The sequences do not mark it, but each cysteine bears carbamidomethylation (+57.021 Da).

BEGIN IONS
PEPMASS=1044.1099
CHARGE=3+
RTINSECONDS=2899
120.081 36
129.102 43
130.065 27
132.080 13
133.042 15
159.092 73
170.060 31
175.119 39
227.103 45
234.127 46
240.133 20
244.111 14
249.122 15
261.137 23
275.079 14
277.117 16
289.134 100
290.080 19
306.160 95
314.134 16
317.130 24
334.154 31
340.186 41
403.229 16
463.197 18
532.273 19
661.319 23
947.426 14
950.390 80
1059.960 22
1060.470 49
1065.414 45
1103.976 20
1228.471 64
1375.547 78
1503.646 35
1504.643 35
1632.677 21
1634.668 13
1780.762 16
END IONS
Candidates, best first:
- WFECNSTSPELFEKFYDCEEEVER - very high, 99%
Formula: C138H192N32O48S2; Theoretical neutral mass: 3129.3008 Da; Precursor neutral mass: 3129.308 Da; Residues whose order the peaks leave open: W1-F2, C4-S8, P9-F12, C18-E19, V22-E23
Labelled peaks: [(120.081, "imm(F)"), (133.042, "imm(C(cam))"), (159.092, "imm(W)"), (175.119, "y(1)"), (227.103, "PE internal"), (249.122, "FE-28 internal"), (275.079, "CN internal"), (277.117, "FE internal"), (290.080, "EC internal"), (306.160, "a(2)"), (314.134, "SPE internal"), (334.154, "b(2)"), (340.186, "PEL internal"), (403.229, "y(3)"), (463.197, "b(3)"), (532.273, "y(4)"), (661.319, "y(5)"), (950.390, "y(7)"), (1059.960, "y(16)^2+"), (1060.470, "y(16)^2+ isotope"), (1065.414, "y(8)"), (1228.471, "y(9)"), (1375.547, "y(10)"), (1503.646, "y(11)"), (1504.643, "y(11) isotope"), (1632.677, "y(12)")]

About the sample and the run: Peptide fragmentation: HCD. The peptides are synthetic standards.